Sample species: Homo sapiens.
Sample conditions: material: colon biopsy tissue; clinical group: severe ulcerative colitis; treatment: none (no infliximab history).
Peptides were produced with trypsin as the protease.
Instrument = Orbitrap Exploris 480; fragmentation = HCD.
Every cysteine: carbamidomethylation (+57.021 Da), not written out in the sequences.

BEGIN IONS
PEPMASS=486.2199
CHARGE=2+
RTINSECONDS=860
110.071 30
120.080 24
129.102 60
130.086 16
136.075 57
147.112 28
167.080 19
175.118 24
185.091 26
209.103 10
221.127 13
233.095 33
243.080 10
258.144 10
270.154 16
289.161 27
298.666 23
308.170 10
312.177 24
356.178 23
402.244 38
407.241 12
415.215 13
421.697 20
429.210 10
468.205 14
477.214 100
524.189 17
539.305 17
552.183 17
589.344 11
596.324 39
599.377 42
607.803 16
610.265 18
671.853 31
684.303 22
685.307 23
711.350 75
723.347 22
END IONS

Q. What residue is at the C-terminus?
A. R, that is, arginine.

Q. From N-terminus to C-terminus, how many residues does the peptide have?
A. 8 residues long.

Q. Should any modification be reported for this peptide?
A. No modifications to list.

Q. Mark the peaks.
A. y1 +R (175.118), y2 +N (289.161), y3 +L (402.244), y4 +H (539.305), y4++ (270.154), y5 +G (596.324), y5++ (298.666), y6 +D (711.350), y6++ (356.178), y7++ +M (421.697), b2-H2O (243.080), b5-H2O (552.183), a2 (233.095), prec-H2O++ (477.214), GHL internal (308.170), imm. H (110.071)

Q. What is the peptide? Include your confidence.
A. EMDGHLNR
Match probability: 0.99

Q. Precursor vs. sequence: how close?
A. The expected m/z is 486.2218, making the error -3.9 ppm.

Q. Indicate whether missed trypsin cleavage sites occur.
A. It has none.

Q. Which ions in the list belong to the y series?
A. y1, y2, y3, y4, y5, y6 and y7.

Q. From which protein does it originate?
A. 45 kDa calcium-binding protein (SDF4, Q9BRK5), residues 68 to 75.